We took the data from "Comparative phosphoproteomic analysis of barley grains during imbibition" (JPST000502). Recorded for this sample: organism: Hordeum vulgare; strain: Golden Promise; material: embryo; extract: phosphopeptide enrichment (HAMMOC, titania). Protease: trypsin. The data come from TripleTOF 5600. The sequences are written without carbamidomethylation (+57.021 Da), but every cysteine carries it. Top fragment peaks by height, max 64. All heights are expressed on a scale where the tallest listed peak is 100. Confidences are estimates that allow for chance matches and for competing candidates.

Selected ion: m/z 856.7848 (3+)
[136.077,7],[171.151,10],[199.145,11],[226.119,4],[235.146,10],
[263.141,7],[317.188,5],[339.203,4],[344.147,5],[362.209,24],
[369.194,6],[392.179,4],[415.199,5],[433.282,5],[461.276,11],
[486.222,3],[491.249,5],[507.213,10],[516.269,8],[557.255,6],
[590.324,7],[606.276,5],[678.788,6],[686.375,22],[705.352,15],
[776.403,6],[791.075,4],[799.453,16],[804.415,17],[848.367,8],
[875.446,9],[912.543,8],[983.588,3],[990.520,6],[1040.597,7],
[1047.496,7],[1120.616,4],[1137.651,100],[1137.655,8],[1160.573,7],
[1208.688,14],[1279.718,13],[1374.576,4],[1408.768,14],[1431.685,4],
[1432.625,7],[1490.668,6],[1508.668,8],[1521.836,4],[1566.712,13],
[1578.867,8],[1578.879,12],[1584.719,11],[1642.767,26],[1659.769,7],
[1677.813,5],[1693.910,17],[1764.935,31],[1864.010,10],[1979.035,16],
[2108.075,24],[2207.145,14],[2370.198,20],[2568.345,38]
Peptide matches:
1. VVYVEDVADGLEAAPGALIGLFHGR | 99%
PTMs: none
Chemical formula: C117H182N30O35
Monoisotopic mass: 2567.3384 Da
Mass error: -2.3 ppm
Intensity explained: 65%
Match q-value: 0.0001
Observed mass: 2567.333 Da
Assignments:
[136.077,7] "immonium Y",[171.151,10] "a2",[199.145,11] "b2",[226.119,4] "int APG",[235.146,10] "int VY-CO",
[263.141,7] "int VY",[317.188,5] "?",[339.203,4] "int PGAL",[344.147,5] "int VED",[362.209,24] "b3",
[369.194,6] "y3",[392.179,4] "int YVE",[415.199,5] "?",[433.282,5] "a4",[461.276,11] "b4",
[486.222,3] "?",[491.249,5] "int VYVE",[507.213,10] "?",[516.269,8] "y4",[557.255,6] "?",
[590.324,7] "b5",[606.276,5] "?",[678.788,6] "?",[686.375,22] "y6",[705.352,15] "b6",
[776.403,6] "?",[791.075,4] "?",[799.453,16] "y7",[804.415,17] "b7",[848.367,8] "?",
[875.446,9] "b8",[912.543,8] "y8",[983.588,3] "y9",[990.520,6] "?",[1040.597,7] "y10",
[1047.496,7] "b10",[1120.616,4] "y11-NH3",[1137.651,100] "?",[1137.655,8] "y11",[1160.573,7] "b11",
[1208.688,14] "y12",[1279.718,13] "y13",[1374.576,4] "?",[1408.768,14] "y14",[1431.685,4] "b14",
[1432.625,7] "?",[1490.668,6] "?",[1508.668,8] "?",[1521.836,4] "y15",[1566.712,13] "?",
[1578.867,8] "?",[1578.879,12] "y16",[1584.719,11] "?",[1642.767,26] "?",[1659.769,7] "?",
[1677.813,5] "?",[1693.910,17] "y17",[1764.935,31] "y18",[1864.010,10] "y19",[1979.035,16] "y20",
[2108.075,24] "y21",[2207.145,14] "y22",[2370.198,20] "y23",[2568.345,38] "prec"